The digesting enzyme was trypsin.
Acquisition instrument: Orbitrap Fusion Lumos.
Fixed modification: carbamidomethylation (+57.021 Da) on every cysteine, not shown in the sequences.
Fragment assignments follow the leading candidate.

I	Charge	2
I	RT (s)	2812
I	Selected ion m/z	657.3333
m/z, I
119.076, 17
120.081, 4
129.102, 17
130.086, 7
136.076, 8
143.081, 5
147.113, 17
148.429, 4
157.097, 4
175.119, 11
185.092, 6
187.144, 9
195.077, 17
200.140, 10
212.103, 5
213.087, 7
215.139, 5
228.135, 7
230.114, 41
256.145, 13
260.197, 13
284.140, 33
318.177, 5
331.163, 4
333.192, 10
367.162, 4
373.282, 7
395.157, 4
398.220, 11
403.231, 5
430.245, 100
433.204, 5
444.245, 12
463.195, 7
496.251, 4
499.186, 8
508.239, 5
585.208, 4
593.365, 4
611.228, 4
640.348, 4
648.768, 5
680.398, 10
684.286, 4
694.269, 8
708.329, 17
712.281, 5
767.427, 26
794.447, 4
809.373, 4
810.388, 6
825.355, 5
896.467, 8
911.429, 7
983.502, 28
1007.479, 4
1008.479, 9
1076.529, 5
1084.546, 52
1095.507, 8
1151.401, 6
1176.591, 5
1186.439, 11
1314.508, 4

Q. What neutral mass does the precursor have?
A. 1312.652 Da, where the mass equals 2 times (m/z − 1.00728).

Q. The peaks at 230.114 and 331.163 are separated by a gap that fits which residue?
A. The gap amounts to 101.049; the matching residue is threonine (T) at residue mass 101.048.

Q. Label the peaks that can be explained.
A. y10 1084.55, b2 230.11, y9 983.50, y7 767.43, y1 147.11, y1-18 129.10, y2 260.20, y6 680.40, y8 896.47, imm(Y) 136.08, y1-17 130.09, y3 373.28, b2-17 213.09, b2-18 212.10, y5 593.37, b3 331.16, int. SSGY 395.16

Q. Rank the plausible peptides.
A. TQTSESSGYIIK [very strong, 99%]

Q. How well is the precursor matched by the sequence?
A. Using the theoretical m/z of 657.3328, one obtains an error of +0.8 ppm.

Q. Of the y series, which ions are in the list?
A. y1, y2, y3, y5, y6, y7, y8, y9 and y10.

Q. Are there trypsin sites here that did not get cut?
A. None present.

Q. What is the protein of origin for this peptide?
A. Uncharacterized protein (g.20725, A0A1B6GXD5, Cuerna arida), residues 11 to 22; it is shared, with other genes numbering 1.